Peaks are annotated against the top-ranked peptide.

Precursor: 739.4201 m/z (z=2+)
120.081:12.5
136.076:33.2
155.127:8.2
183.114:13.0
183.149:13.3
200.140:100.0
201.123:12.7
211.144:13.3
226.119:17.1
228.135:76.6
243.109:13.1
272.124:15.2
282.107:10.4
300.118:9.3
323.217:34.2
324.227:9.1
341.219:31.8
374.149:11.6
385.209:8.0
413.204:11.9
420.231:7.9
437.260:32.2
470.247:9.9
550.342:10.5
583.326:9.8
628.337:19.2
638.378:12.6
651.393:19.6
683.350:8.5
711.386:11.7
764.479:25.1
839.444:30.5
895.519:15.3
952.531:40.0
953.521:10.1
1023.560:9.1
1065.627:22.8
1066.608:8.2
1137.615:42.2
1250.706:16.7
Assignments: 155.13 (y1) | 323.22 (y3) | 437.26 (y4) | 550.34 (y5) | 651.39 (y6) | 764.48 (y7) | 895.52 (y8) | 1137.62 (y10) | 1250.71 (y11) | 228.14 (b2) | 341.22 (b3) | 583.33 (b5) | 420.23 (y4-NH3) | 200.14 (a2) | 243.11 (int NQ) | 374.15 (int NQM)
Proposed peptide: NLINQMLTINPAK[+8.0142], near certain
PTMs: a heavy SILAC label on K13; Chemical formula: C58[13C]6H112N16[15N]2O19S; Precursor mass error: +2.9 ppm; Explained intensity: 56%; Cleavages seen: 9 of 12; Stretches of unproven order: N1-L2, N4-Q5, P11-A12

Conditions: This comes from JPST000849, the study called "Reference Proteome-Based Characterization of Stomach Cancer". The sample comes from Homo sapiens. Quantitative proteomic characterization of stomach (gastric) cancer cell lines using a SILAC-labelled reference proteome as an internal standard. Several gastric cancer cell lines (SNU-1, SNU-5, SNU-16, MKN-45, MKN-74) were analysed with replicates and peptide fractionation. Experimental condition: strain: SNU-1; material: cells; health: stomach cancer; fraction: fraction 7. Protease used: trypsin. Instrument used: Q Exactive. Fragmentation used: HCD.